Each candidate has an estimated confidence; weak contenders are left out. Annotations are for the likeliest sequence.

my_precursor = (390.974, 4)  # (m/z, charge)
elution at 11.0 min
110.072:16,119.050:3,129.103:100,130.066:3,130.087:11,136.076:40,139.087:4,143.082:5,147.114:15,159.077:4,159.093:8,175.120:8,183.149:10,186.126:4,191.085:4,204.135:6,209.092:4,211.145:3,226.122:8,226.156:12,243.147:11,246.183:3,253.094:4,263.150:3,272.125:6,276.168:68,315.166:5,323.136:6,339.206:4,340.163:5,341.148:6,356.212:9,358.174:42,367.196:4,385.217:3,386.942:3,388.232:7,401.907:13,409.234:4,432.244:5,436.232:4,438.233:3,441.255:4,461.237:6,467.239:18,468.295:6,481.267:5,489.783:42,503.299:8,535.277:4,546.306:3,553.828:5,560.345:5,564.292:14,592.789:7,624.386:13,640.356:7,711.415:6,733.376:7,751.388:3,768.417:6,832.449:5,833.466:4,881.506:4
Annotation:
imm H	110.07
y1-H2O	129.10
y1-NH3	130.09
y1	147.11
imm W	159.09
b2-NH3	226.12
b2	243.15
y2	246.18
internal-PLQ	339.21
b3-H2O	340.16
b3-NH3	341.15
b3	358.17
b7-H2O++	388.23
y10+++	401.91
y7++	441.26
y8-NH3++	481.27
y8++	489.78
y4	503.30
y9++	553.83
y5	640.36
internal-PLQHWA	733.38
y6-NH3	751.39
y6	768.42
y7	881.51
First choice: NKDPKPLQHWAVK - near certain, 99%
Calculated mass: 1559.8572 Da
Bonds covered: 10 of 12
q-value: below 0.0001
Protein's organism: Acididesulfobacillus acetoxydans
Order not fixed by the main ion series: N1-K2, W10-A11

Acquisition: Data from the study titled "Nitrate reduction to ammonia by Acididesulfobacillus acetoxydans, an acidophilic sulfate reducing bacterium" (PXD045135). Species: Acididesulfobacillus acetoxydans. Recorded for this sample: strain: DSM 29876; material: cells; medium: anoxic basal medium with glycerol and yeast extract; time: mid-exponential phase; treatment: sulfate as electron acceptor (20 mM sulfate). The enzyme used for digestion was trypsin. MS2 spectra: HCD, acquired on Orbitrap Exploris 480.